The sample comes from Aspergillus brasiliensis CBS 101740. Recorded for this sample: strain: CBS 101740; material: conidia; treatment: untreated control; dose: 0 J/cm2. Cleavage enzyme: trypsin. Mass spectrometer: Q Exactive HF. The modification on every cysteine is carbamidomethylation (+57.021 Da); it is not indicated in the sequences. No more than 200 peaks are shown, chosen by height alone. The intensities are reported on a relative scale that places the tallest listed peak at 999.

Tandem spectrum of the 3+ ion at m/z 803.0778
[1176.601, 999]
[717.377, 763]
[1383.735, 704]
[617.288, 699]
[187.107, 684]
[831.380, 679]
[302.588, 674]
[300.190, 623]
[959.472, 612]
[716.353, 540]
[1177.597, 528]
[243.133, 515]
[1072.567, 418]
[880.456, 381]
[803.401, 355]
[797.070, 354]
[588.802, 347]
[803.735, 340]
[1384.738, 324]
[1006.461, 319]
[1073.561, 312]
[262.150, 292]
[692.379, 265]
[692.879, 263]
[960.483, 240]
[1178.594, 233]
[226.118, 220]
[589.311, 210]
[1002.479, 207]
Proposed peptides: {"EGDKGYFVQPTILKDVPEESR": "90%"}
Intensity explained: 45%
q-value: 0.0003
Protein's organism: Aspergillus brasiliensis
Residues whose order the peaks leave open: E1-Q9, P10-I12, P17-E19, S20-R21
Ion assignments:
- internal-QP, 226.118
- y2, 262.150
- y5, 617.288
- y12^2+, 692.379
- y12^2+ M+1, 692.879
- y6, 716.353
- precursor-18^3+, 797.070
- y7, 831.380
- y8, 959.472
- y8 M+1, 960.483
- b9-18, 1006.461
- y9, 1072.567
- y12, 1383.735
- y12 M+1, 1384.738